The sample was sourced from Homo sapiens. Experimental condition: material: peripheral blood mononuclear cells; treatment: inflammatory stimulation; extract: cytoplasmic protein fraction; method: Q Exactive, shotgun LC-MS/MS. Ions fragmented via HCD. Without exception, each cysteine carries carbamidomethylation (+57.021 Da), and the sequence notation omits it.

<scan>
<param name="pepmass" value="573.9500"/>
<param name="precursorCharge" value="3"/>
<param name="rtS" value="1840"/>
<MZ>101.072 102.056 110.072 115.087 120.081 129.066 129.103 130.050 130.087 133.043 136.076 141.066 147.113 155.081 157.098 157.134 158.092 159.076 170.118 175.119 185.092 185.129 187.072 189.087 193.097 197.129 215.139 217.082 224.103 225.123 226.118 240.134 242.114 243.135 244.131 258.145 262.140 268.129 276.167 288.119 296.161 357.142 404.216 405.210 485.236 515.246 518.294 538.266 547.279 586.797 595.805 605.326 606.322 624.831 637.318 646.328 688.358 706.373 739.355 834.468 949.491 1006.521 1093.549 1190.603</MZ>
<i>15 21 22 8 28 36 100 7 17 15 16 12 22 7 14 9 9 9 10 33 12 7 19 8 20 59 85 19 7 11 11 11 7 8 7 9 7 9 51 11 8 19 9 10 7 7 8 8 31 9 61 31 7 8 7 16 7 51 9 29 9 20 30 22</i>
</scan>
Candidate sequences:
#1 EIADTPSGDKTSLETR: 99%
From protein: Annexin A6 (ANXA6, P08133) | Position in protein: 531-546 | Neutral mass: 1718.828 Da
Fragment ions:
a2 215.14
y11++ 595.81
y2 276.17
y6 706.37
y1 175.12
y5 605.33
y10++ 547.28
y10 1093.55
y7 834.47
y11 1190.60
a1 102.06
y9 1006.52
internal AD 187.07
internal DT 217.08
internal PSGD 357.14
y12++ 646.33
internal PS-CO 157.10
internal PS 185.09
internal ADT 288.12
b2-H2O 225.12
y3 405.21
y1-NH3 158.09
y14++ 739.36
internal AD-CO 159.08
y11-H2O++ 586.80
y8 949.49
internal IA-CO 157.13
internal TS 189.09
y4 518.29
b2 243.14
b3-H2O 296.16
internal PSG-H2O 224.10
internal PSG 242.11
internal IA 185.13
y6-H2O 688.36
internal DK 244.13
internal PSGDK 485.24
y12-H2O++ 637.32